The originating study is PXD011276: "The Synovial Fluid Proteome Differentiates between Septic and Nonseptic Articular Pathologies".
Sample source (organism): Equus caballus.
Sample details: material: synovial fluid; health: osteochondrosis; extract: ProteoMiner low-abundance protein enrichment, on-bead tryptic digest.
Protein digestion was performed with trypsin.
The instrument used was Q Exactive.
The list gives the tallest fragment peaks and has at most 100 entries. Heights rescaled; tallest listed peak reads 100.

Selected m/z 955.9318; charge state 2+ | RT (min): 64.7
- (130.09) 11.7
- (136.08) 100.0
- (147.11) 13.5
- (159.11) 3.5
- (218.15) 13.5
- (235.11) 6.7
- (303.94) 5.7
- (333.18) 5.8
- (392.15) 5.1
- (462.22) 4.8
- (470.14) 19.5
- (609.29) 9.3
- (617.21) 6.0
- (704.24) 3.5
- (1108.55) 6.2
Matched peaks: y1+ +K (147.11) | y2+ +A (218.15) | y3+ +D (333.18) | y4+ +E (462.22) | y5+ +F (609.29) | y9+ (1108.55) | b3+ +C(+39.99)YY (470.14) | b4+ +F (617.21) | b5+ +S (704.24) | y1-NH3+ (130.09) | FS internal (235.11) | FED internal (392.15) | imm Y (136.08)
Hits:
  C(+39.99)YYFSVEKEIFEDAK - 0.70